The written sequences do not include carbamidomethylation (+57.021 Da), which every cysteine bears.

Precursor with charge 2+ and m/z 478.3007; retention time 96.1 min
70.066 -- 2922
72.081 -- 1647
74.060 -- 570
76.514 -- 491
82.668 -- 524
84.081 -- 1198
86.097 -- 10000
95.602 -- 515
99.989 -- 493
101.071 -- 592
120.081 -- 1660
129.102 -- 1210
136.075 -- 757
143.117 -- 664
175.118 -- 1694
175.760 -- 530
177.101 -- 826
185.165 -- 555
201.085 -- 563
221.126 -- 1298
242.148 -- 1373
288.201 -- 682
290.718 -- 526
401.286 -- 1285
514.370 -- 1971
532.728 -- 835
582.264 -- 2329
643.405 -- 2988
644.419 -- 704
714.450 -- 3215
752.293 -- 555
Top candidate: AGLAEILIR
How sure: 0.99
Next best: none close
Formula: C43H78N12O12
Explained intensity: 47%
Backbone bonds with an ion: 5 of 8
Protein match: ABC transporter ATP-binding protein (BATR1942_18250, A0ABM5M2Y9)
Protein's organism: Bacillus atrophaeus
Order taken from the database: A1-L3, A4-E5
Annotated peaks: 86.097 immonium L/I, 101.071 a2, 175.118 y1, 201.085 internal AE, 242.148 b3, 288.201 y2, 401.286 y3, 514.370 y4, 714.450 y6

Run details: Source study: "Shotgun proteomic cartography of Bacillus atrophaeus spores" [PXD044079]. Sample source (organism): Bacillus atrophaeus ATCC 9372. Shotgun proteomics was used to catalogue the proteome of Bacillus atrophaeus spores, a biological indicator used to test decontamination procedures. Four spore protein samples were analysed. The protease used was trypsin. Measured on Q Exactive HF.